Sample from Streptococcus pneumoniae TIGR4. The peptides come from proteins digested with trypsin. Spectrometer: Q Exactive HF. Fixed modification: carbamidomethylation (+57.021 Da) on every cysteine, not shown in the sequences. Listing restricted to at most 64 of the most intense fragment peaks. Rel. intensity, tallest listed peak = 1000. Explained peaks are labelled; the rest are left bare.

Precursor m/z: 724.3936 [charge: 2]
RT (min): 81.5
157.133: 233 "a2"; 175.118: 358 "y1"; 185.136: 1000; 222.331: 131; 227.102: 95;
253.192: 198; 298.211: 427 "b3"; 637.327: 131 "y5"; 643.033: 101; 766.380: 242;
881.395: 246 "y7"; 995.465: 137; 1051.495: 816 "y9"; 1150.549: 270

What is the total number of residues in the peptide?
Peptide length = 13 residues.

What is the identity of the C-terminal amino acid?
That is arginine (R).

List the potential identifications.
LALVGIDESLFDR (high, 99%)

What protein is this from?
Energy-coupling factor transporter ATP-binding protein EcfA2 (ecfA2, Q97N51), residues 129 to 141.

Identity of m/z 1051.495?
The peak at m/z 1051.495 is y9: the last 9 residues (GIDESLFDR), charge 1+.

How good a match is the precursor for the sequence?
That is an error of +0.6 ppm, since the calculated m/z is 724.3932.